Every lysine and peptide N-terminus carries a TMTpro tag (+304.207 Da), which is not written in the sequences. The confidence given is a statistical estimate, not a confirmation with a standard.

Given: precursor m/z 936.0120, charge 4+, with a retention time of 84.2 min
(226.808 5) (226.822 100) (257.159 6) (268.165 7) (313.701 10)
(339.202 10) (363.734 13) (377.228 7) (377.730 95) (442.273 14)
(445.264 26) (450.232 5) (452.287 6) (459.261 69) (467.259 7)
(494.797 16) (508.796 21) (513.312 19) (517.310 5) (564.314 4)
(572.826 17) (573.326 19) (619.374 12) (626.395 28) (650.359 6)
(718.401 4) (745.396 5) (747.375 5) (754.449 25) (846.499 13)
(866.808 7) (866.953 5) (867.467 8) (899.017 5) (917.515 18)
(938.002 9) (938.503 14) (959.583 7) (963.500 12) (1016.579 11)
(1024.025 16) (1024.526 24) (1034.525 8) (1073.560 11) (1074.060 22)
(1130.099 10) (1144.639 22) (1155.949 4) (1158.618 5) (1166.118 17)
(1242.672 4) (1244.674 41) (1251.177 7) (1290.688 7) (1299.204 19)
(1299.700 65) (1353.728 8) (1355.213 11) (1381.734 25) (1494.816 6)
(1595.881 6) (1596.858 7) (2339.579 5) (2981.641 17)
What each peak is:
963.500,y9
1244.674,y12 +PLA
1381.734,y13 +H
1494.816,y14 +I
938.002,y18++
1024.025,y20++ +GD
1073.560,y21++ +V
1130.099,y22++ +L
1299.204,y26++
442.273,b1 +H
513.312,b2 +A
257.159,b2++
626.395,b3 +L
313.701,b3++
754.449,b4 +Q
377.730,b4++
917.515,b5 +Y
459.261,b5++
1016.579,b6 +V
508.796,b6++
1144.639,b7 +Q
572.826,b7++
1290.688,y26-NH3++
564.314,b7-NH3++
268.165,internal-PGL
339.202,internal-PGLA
452.287,internal-PGLAL
467.259,internal-PLAGQ
573.326,b7++ isotope
938.503,y18++ isotope
1024.526,y20++ isotope
1074.060,y21++ isotope
Likeliest peptide: HALQYVQPGLALVGDAAHTIHPLAGQGVNLGYR (confidence 0.99)
Modifications: only the fixed ones
Formula: C163[13C]7H267N47[15N]2O46
Intensity explained: 60%
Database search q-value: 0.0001
Order taken from the database: P8-A11, G14-D15, A16-T19, P22-A24, G25-R33

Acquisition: Digestion was done with trypsin. Source instrument: Orbitrap Fusion Lumos.